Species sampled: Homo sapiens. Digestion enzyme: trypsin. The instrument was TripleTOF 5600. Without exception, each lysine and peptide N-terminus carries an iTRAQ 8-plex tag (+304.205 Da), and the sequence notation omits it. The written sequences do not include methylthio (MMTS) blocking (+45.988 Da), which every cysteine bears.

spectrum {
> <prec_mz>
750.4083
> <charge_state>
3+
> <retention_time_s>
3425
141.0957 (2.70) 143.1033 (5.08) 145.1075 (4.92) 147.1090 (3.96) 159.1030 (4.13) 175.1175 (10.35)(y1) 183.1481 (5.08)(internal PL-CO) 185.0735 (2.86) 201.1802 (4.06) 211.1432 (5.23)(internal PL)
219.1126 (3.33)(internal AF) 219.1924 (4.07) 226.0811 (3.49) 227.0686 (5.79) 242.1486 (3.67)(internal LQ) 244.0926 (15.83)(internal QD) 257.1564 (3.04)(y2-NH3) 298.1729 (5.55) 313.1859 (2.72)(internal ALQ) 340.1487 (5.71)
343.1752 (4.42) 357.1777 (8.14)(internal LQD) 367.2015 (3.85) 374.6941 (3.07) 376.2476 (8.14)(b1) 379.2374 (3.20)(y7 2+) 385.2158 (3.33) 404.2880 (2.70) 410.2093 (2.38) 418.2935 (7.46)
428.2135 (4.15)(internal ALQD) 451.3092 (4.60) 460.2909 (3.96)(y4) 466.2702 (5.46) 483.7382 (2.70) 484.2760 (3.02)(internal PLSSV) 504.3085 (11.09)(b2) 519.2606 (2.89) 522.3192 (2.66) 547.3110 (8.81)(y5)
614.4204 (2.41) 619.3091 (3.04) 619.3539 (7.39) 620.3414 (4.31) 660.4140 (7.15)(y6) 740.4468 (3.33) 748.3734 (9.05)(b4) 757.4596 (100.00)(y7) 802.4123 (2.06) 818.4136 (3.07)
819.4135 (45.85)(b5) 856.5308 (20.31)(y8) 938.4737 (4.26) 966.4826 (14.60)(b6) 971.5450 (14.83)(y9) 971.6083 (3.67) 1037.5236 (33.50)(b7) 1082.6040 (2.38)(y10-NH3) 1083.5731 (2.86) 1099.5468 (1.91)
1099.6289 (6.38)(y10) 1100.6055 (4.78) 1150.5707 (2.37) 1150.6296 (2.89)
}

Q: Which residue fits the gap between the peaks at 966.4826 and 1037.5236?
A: Taking the difference yields 71.0410, in agreement with alanine (A), residue mass 71.0371.

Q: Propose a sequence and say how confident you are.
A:
#1 AQDEAFALQDVPLSSVVR	very strong, 99%

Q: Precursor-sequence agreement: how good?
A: The calculated m/z is 750.4075, so the error is +1.1 ppm.

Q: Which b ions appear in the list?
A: b1, b2, b4, b5, b6 and b7.